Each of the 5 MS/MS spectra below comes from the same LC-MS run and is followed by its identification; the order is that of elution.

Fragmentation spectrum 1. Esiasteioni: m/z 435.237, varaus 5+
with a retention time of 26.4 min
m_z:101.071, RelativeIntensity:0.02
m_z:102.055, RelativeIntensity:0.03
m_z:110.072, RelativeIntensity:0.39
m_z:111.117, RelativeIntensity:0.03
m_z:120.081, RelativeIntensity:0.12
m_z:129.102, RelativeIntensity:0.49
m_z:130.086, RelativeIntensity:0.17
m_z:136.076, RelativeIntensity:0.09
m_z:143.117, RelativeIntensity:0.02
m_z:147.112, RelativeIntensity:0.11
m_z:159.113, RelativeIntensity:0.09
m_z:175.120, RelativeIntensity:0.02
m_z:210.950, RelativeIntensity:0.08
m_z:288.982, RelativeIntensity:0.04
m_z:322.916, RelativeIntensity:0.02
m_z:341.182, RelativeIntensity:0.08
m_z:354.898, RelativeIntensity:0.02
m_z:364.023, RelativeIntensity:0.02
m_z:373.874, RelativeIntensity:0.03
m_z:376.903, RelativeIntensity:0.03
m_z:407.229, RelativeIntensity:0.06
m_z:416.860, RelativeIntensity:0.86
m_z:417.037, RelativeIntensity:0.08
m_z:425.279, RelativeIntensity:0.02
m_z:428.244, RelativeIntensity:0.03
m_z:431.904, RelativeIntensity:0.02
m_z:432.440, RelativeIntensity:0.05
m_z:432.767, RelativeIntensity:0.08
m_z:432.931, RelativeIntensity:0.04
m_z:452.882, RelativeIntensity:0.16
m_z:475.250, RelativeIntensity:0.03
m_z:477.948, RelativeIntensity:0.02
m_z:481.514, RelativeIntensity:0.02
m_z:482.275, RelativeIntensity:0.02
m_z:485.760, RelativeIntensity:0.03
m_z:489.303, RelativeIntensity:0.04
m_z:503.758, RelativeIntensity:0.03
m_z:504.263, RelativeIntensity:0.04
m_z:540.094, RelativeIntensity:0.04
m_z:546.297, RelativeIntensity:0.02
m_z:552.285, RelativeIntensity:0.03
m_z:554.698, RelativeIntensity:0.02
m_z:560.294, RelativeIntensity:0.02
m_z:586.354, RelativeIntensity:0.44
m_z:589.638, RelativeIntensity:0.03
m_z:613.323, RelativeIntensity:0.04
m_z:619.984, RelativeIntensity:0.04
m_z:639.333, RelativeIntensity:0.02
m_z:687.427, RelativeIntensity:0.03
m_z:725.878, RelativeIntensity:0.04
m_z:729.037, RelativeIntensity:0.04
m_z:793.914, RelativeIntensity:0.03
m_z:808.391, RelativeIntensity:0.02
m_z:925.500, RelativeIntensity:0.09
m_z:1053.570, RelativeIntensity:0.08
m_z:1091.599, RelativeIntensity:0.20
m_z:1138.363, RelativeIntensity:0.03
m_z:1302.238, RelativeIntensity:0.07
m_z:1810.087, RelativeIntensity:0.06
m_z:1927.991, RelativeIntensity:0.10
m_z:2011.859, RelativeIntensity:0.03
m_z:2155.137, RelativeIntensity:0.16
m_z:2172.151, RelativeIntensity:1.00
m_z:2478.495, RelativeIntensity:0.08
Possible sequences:
- FRKEMEKGLGATTHPTAAVK: fairly confident
Marked peaks: precursor 2172.151, y1-H2O 129.102, y6 586.354, immonium H 110.072, y1-NH3 130.086, immonium F 120.081, y1 147.112, y3++ 159.113, y9 925.500, internal-PTAA 341.182, y11 1053.570, y5 489.303, b7++ 475.250, b8++ 503.758, immonium E 102.055, b9+++ 373.874, b14++ 793.914, b9++ 560.294

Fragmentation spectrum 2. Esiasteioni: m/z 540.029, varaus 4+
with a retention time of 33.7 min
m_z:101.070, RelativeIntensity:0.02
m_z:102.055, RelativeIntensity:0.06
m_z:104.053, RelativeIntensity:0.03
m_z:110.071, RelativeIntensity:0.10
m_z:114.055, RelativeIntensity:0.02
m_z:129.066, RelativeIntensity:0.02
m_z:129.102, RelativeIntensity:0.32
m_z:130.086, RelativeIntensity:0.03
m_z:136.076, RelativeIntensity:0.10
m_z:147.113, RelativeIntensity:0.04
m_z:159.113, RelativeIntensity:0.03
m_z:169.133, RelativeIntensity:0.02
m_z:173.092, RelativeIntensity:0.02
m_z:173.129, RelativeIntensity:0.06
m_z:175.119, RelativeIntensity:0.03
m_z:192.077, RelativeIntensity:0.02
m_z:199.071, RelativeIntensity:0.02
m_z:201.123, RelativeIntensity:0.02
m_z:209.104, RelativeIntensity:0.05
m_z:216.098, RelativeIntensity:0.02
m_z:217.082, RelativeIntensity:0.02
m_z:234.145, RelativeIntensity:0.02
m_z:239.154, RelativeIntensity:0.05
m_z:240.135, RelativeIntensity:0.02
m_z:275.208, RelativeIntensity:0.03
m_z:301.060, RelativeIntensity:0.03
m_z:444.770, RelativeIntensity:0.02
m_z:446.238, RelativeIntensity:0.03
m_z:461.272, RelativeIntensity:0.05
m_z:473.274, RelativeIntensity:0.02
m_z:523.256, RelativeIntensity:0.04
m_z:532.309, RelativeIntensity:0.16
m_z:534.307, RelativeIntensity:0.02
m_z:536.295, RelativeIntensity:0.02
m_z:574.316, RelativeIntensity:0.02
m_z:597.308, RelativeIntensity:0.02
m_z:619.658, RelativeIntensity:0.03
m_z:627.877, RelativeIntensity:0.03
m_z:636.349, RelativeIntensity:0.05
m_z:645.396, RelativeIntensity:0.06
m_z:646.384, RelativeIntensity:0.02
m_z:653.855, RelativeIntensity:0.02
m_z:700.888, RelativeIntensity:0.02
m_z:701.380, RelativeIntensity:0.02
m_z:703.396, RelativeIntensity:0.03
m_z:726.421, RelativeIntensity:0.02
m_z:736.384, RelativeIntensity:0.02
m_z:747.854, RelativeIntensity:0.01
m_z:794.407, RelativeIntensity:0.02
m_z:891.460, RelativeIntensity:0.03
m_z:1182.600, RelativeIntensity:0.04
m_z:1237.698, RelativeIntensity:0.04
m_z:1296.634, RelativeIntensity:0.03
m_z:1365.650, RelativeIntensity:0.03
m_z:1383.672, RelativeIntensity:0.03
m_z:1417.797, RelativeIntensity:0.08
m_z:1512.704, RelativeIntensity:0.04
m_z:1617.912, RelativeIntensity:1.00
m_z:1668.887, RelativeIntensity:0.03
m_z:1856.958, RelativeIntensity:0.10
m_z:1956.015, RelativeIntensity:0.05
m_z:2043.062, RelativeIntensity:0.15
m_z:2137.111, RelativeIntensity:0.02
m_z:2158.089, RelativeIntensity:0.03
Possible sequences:
- AHSNILKTAMDNSEIAGEKK: confident
Marked peaks: y1-H2O 129.102, y5 532.309, immonium H 110.071, y6 645.396, immonium E 102.055, y4 461.272, b2 209.104, b6 636.349, y1 147.113, b11 1182.600, b5 523.256, b14 1512.704, b13 1383.672, b12 1296.634, y2 275.208, y1-NH3 130.086, immonium M 104.053, b13-H2O 1365.650, b14-H2O++ 747.854

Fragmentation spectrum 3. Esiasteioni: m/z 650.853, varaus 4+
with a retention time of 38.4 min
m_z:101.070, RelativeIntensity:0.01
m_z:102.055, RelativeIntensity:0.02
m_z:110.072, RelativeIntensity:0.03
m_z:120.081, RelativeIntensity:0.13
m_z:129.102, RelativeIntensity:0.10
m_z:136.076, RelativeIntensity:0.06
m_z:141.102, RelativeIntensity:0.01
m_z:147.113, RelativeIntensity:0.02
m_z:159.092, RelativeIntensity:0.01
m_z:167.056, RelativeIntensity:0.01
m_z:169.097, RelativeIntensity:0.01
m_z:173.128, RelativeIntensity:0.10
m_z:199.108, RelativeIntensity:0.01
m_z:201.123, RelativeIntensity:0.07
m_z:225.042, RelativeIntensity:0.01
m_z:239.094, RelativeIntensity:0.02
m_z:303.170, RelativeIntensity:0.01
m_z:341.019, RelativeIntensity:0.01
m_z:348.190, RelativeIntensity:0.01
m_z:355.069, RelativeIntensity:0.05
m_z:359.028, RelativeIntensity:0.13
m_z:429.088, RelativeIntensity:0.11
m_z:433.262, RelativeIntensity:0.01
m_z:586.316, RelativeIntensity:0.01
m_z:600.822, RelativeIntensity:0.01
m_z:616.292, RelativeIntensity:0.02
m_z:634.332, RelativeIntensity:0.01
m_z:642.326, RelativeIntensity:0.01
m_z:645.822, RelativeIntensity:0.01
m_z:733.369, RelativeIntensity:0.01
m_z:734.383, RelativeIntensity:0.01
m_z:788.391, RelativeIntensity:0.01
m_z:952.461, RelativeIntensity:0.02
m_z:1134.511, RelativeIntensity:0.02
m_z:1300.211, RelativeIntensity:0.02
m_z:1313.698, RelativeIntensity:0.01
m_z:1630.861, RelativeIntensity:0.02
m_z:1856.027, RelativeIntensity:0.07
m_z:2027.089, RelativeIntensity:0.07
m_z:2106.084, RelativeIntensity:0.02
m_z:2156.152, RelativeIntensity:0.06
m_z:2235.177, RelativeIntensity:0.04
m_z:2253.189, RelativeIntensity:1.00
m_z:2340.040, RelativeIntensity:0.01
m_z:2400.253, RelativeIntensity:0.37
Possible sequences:
- SLFPEGNPKEASLKRPPTAGTQFK: fairly confident
Marked peaks: y21 2253.189, y22 2400.253, immonium F 120.081, y1-H2O 129.102, a2 173.128, b2 201.123, y19 2027.089, y17 1856.027, y20 2156.152, y21-H2O 2235.177, y15 1630.861, y1 147.113, immonium E 102.055, y7-H2O 734.383, y22++++ 600.822, b3 348.190, immonium Q 101.070, internal-PT 199.108

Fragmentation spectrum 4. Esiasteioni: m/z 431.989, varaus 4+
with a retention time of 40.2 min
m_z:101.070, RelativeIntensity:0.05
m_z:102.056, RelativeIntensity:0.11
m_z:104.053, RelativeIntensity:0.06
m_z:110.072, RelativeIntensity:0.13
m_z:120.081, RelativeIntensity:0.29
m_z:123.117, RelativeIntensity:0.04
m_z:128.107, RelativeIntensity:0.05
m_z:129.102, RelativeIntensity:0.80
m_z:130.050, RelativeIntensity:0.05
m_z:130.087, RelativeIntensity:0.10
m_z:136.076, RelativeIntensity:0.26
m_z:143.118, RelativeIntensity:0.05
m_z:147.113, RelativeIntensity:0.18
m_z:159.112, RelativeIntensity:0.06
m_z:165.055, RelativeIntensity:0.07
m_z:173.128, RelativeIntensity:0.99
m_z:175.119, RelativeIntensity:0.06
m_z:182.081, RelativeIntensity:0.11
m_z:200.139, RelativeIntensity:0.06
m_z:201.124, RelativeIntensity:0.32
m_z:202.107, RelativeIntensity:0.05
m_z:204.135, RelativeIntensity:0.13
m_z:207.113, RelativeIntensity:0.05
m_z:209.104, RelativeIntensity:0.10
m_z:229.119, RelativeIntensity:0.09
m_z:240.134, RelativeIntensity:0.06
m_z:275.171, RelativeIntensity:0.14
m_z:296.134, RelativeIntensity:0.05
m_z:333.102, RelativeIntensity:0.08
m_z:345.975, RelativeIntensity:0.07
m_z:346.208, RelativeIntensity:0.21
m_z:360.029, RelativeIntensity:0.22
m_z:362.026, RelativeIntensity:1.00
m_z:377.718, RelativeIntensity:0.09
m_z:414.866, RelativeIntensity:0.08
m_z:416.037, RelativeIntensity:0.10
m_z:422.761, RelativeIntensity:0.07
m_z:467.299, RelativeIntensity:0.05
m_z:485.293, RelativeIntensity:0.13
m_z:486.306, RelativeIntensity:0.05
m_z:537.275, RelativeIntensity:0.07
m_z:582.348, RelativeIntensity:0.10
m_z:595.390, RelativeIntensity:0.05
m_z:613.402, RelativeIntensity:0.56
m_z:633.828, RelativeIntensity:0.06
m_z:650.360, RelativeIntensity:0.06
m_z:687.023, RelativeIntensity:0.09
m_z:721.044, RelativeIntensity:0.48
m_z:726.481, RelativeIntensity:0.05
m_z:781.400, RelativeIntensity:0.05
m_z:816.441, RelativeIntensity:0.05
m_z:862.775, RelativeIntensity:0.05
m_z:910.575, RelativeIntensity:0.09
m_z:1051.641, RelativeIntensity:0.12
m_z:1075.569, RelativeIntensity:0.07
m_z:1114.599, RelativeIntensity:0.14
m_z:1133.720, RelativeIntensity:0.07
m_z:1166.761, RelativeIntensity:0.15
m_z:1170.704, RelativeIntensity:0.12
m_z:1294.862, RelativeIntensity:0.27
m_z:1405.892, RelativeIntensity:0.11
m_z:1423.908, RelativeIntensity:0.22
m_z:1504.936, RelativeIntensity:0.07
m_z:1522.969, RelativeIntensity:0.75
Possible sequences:
- AHSIQIMKVEEIAAGK: fairly confident
Marked peaks: y1-H2O 129.102, y4 346.208, y1 147.113, y3 275.171, y2 204.135, immonium H 110.072, immonium E 102.056, b2 209.104, y1-NH3 130.087, y10 1075.569, b5 537.275, b11++ 633.828, b6 650.360, immonium M 104.053, b3 296.134, immonium Q 101.070, y8 816.441, b7 781.400
Likely also present: SIVEKIQAKLPGIAKK/4 at m/z 431.53, with b2 201.124, y6 613.402, y7 726.481, y11 1166.761, y12 1294.862, y14 1522.969

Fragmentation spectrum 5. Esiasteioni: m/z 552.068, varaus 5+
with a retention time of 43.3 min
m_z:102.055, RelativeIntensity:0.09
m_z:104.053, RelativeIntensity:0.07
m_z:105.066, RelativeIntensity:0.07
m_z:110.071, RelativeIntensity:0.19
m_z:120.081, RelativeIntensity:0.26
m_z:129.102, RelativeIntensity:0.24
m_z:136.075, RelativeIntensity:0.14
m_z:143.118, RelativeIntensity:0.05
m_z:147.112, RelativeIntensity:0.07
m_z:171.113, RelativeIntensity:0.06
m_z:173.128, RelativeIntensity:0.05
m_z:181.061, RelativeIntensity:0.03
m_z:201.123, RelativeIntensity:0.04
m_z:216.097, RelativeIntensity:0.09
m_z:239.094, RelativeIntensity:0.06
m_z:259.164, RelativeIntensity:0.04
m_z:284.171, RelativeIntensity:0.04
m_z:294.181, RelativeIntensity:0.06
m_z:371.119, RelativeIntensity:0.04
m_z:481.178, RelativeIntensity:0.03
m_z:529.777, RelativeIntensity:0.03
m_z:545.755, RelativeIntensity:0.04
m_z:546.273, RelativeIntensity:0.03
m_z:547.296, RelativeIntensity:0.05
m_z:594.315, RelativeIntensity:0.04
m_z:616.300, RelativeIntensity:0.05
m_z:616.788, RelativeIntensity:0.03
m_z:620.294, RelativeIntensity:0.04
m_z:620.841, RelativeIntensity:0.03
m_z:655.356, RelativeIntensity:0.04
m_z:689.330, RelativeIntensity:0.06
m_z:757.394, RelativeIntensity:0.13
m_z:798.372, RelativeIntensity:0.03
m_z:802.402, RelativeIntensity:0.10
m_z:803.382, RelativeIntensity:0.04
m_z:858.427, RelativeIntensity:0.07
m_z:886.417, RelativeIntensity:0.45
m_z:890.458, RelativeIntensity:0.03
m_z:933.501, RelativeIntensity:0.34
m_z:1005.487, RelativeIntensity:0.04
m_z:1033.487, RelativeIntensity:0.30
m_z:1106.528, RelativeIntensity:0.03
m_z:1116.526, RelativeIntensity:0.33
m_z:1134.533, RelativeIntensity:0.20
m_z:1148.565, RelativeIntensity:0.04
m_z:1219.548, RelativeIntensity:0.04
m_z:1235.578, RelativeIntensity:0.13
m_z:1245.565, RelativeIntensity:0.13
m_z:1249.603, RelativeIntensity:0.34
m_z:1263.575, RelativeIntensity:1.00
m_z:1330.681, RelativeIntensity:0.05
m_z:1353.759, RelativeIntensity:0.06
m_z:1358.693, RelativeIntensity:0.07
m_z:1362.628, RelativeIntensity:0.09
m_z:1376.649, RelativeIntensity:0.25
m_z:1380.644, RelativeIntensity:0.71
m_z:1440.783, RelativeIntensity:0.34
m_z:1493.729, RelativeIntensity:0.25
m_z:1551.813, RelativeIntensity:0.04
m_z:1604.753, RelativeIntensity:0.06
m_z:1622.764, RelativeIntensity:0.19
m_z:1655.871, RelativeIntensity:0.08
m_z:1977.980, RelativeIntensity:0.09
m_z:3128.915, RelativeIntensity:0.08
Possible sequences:
- RRMSPEEFTEIMNQREQFYHK: fairly confident
Marked peaks: b10 1263.575, y10 1380.644, b7 886.417, y9 1249.603, b9-H2O 1116.526, b8 1033.487, immonium F 120.081, y11 1493.729, b11 1376.649, y1-H2O 129.102, b9 1134.533, immonium H 110.071, y12 1622.764, immonium Y 136.075, b10-H2O 1245.565, a10 1235.578, immonium E 102.055, y10-H2O 1362.628, immonium M 104.053, y1 147.112, a7 858.427, y12-H2O 1604.753, y9-H2O++ 616.300, y2 284.171, y12-NH3++ 803.382, a8 1005.487, y9-NH3++ 616.788

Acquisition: Sample: Mus musculus. FACS-sorted cells or tissue homogenised in 6 M guanidine HCl, 80% acetonitrile precipitation, HLB µElution SPE, reduction and alkylation; nano-flow LC-MS/MS on Q Exactive Plus, data-dependent acquisition, PEAKS identification. Digestion was done with trypsin.